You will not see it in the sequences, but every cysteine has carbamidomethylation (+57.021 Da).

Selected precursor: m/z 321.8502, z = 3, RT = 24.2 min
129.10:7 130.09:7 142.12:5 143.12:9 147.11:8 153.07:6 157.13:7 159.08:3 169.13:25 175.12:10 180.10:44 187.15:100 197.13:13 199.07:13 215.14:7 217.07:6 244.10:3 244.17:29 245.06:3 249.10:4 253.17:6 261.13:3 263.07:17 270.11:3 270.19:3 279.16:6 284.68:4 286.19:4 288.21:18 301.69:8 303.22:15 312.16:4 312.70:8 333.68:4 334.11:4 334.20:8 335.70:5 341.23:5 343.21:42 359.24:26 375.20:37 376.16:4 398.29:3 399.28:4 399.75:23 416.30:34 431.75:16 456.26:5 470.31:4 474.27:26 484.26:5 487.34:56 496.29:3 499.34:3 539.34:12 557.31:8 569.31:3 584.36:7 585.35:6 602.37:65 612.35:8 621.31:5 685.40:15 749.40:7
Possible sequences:
* TLM[Oxidation]DALRK - very strong, 99%
Monoisotopic mass: 962.5219 Da
Bond coverage: 7 of 7
Protein match: Protein ABHD12B (ABHD12B, Q7Z5M8)
Residues: 271-278
Observed mass: 962.529 Da
Stretches of unproven order: none
What each peak is:
  129.10 y1-H2O
  130.09 y1-NH3
  147.11 y1
  187.15 a2
  197.13 b2-H2O
  215.14 b2
  244.17 y4++
  261.13 internal LM[Oxidation]
  263.07 internal M[Oxidation]D
  270.19 internal LR
  286.19 y2-NH3
  301.69 y5++
  303.22 y2
  334.11 internal M[Oxidation]DA
  341.23 internal ALR
  343.21 y6-CH4SO++
  375.20 y6++
  376.16 internal LM[Oxidation]D
  398.29 y3-H2O
  399.28 y3-NH3
  399.75 y7-CH4SO++
  416.30 y3
  431.75 y7++
  456.26 internal DALR
  470.31 y4-NH3
  487.34 y4
  584.36 y5-H2O
  602.37 y5
  685.40 y6-CH4SO
  749.40 y6

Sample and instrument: This one is from Homo sapiens. Digest: trypsin. The experiment used HCD for fragmentation.